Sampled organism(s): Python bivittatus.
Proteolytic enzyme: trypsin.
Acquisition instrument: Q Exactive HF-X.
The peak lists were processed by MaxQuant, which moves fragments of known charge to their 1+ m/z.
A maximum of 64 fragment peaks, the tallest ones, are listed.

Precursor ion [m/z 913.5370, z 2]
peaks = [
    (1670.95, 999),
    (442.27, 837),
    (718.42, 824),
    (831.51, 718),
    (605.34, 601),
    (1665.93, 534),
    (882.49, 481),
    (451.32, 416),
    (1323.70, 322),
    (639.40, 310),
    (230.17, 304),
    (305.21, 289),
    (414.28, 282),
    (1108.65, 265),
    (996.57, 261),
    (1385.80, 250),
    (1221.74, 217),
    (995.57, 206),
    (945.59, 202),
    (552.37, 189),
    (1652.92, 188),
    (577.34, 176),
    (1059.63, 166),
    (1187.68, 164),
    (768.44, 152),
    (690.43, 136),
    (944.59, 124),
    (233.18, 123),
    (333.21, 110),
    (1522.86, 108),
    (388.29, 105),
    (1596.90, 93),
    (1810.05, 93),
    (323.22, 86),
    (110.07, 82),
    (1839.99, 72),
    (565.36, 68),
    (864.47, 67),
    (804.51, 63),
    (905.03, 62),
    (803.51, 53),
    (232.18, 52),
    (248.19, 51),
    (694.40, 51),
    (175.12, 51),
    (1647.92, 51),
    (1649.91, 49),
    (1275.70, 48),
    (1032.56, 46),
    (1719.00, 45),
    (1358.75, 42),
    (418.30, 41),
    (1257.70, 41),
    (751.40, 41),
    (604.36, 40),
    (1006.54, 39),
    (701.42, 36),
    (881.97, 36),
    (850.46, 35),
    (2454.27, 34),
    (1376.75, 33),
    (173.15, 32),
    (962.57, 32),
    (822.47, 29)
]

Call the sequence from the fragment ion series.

Precursor neutral mass is 1825.059 Da (m/z 913.5370, charge state 2+).

Beginning at water plus a proton (19.018), read the y ions from the C-terminus:
y1 451.32: +432.30 = K(+304.21)
y2 552.37: +101.05 = T
y3 639.40: +87.03 = S
y4 768.44: +129.04 = E
y5 882.49: +114.05 = N
y6 995.57: +113.08 = L/I
y7 1108.65: +113.08 = L/I
y8 1221.74: +113.09 = L/I
From the last y ion up to MH+: 604.33 = perhaps H + Y, or N + W, after taking off the terminal +304.21 (order unknown)

For the b series, read from the N-terminus and start from a proton (1.007):
b1 442.27: +441.26 = H with the terminal +304.21
b2 605.34: +163.07 = Y
b3 718.42: +113.08 = L/I
b4 831.51: +113.09 = L/I
b5 944.59: +113.08 = L/I
b7 1187.68: +243.09 = perhaps D + Q, or E + N, or G + W (order unknown)
From the last b ion up to MH+ less water: 620.38 = an unassigned stretch

The peptide [+304.2071]-HYLIINESTK[+304.2071] is the match, with a theoretical mass of 1825.059 Da. The steps do not tell L from I, so the letters chosen there are not shown by the ladders.

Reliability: confident
Peaks accounted for: y1 451.32 | y2 552.37 | y3 639.40 | y4 768.44 | y5 882.49 | y6 995.57 | y7 1108.65 | y8 1221.74 | b1 442.27 | b2 605.34 | b3 718.42 | b4 831.51 | b5 944.59 | b7 1187.68 | a1 414.28 | a2 577.34 | a3 690.43 | a4 803.51 | immonium H 110.07 | intact tag 305.21